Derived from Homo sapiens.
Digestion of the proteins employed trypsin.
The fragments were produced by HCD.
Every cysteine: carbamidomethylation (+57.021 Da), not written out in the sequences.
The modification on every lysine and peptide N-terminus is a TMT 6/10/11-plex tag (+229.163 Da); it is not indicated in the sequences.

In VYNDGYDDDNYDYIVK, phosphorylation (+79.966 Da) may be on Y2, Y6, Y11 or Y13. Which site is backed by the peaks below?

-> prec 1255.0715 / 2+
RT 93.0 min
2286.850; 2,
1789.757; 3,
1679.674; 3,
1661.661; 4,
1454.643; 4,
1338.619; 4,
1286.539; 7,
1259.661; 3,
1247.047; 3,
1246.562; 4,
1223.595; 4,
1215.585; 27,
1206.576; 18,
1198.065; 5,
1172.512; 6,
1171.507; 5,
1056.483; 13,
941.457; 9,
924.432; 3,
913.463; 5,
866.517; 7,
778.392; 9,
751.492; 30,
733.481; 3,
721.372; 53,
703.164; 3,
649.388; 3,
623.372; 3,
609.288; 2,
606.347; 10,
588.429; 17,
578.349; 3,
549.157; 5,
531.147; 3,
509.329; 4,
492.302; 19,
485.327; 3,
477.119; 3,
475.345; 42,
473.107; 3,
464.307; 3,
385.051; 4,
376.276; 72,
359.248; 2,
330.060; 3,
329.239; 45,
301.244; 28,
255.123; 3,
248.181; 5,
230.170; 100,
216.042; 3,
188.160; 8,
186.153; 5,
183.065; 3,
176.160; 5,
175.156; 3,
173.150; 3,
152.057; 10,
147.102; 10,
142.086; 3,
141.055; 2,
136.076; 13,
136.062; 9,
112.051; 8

The signal assigned to y4 at 751.492 and y5 at 866.517 is compatible with Y11 and not with Y13. The fragment evidence, b6 at 941.457, b7 at 1056.483 and b9 at 1286.539, agrees with Y11 but not with Y6. Checked against b2 at 492.302, b4 at 721.372 and b7 at 1056.483: Y11 fits, no fit for Y2. The position is Y11, as in VYNDGYDDDNY[+79.9663]DYIVK.

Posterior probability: 0.99
Peaks accounted for:
| m/z | ion |
|---|---|
| 136.076 | immonium Y |
| 216.042 | immonium Y(ph) |
| 230.170 | intact tag |
| 301.244 | a1 |
| 329.239 | b1 |
| 359.248 | y1-NH3 |
| 376.276 | y1 |
| 464.307 | a2 |
| 473.107 | internal DNY[+79.9663] |
| 475.345 | y2 |
| 492.302 | b2 |
| 578.349 | a3 |
| 588.429 | y3 |
| 606.347 | b3 |
| 721.372 | b4 |
| 733.481 | y4-H2O |
| 751.492 | y4 |
| 778.392 | b5 |
| 866.517 | y5 |
| 913.463 | a6 |
| 924.432 | b6-NH3 |
| 941.457 | b6 |
| 1056.483 | b7 |
| 1171.507 | b8 |
| 1172.512 | b8 M+1 |
| 1206.576 | y7-NH3 |
| 1223.595 | y7 |
| 1246.562 | parent-NH3(2+) |
| 1286.539 | b9 |
| 1338.619 | y8 |